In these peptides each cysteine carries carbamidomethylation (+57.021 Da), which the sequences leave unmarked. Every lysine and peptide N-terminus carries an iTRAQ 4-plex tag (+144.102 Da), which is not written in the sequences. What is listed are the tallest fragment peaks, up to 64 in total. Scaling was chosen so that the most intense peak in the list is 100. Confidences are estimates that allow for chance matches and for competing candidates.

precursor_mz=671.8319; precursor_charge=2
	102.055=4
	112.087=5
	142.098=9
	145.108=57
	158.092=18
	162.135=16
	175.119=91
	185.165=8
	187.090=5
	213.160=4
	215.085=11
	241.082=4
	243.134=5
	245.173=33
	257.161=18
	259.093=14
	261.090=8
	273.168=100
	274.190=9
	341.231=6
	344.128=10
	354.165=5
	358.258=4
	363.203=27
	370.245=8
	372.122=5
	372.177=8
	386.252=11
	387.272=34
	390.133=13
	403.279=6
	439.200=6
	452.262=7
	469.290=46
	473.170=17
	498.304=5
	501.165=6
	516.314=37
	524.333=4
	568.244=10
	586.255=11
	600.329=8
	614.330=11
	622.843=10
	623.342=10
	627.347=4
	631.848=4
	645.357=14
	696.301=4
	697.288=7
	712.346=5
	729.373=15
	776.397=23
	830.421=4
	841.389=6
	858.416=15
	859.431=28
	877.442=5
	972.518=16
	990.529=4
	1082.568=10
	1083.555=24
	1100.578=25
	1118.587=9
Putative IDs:
1. QIT[+79.9663]MEELVR: almost certain
Formula: C51[13C]3H96N14[15N]O20PS; Share of listed intensity explained: 72%; Bond coverage: 8 of 8; Protein: Plectin (PLEC, Q15149); Protein positions: 4028-4036
Ions assigned:
	102.055=4 [imm. E]
	112.087=5 [imm. R-17]
	142.098=9 [n/a]
	145.108=57 [whole tag]
	158.092=18 [y1-17]
	162.135=16 [n/a]
	175.119=91 [y1]
	185.165=8 [int(LV-28)]
	187.090=5 [n/a]
	213.160=4 [int(LV)]
	215.085=11 [n/a]
	241.082=4 [int(EE-18)]
	243.134=5 [int(EL)]
	245.173=33 [a1]
	257.161=18 [y2-17]
	259.093=14 [int(EE)]
	261.090=8 [int(ME)]
	273.168=100 [b1]
	274.190=9 [y2]
	341.231=6 [n/a]
	344.128=10 [n/a]
	354.165=5 [int(EEL-18)]
	358.258=4 [a2]
	363.203=27 [n/a]
	370.245=8 [y3-17]
	372.122=5 [int(MEE-18)]
	372.177=8 [int(EEL)]
	386.252=11 [b2]
	387.272=34 [y3]
	390.133=13 [int(MEE)]
	403.279=6 [n/a]
	439.200=6 [n/a]
	452.262=7 [n/a]
	469.290=46 [b3-98]
	473.170=17 [n/a]
	498.304=5 [y4-18]
	501.165=6 [n/a]
	516.314=37 [y4]
	524.333=4 [n/a]
	568.244=10 [n/a]
	586.255=11 [n/a]
	600.329=8 [b4-98]
	614.330=11 [n/a]
	622.843=10 [prec-98^2+]
	623.342=10 [prec-98^2+ iso1]
	627.347=4 [y5-18]
	631.848=4 [n/a]
	645.357=14 [y5]
	696.301=4 [n/a]
	697.288=7 [n/a]
	712.346=5 [n/a]
	729.373=15 [b5-98]
	776.397=23 [y6]
	830.421=4 [n/a]
	841.389=6 [n/a]
	858.416=15 [b6-98]
	859.431=28 [y7-98]
	877.442=5 [n/a]
	972.518=16 [y8-98]
	990.529=4 [n/a]
	1082.568=10 [n/a]
	1083.555=24 [n/a]
	1100.578=25 [n/a]
	1118.587=9 [n/a]

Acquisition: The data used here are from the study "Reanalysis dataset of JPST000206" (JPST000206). The sample analysed here came from Homo sapiens. The sample: strain: HCT116; material: cells; extract: IMAC phosphopeptide enrichment; itraq mix: metastatic clone (116, 117) and non-metastatic parent clone (114, 115). Digestion was done with trypsin. Instrument used: LTQ Orbitrap Velos.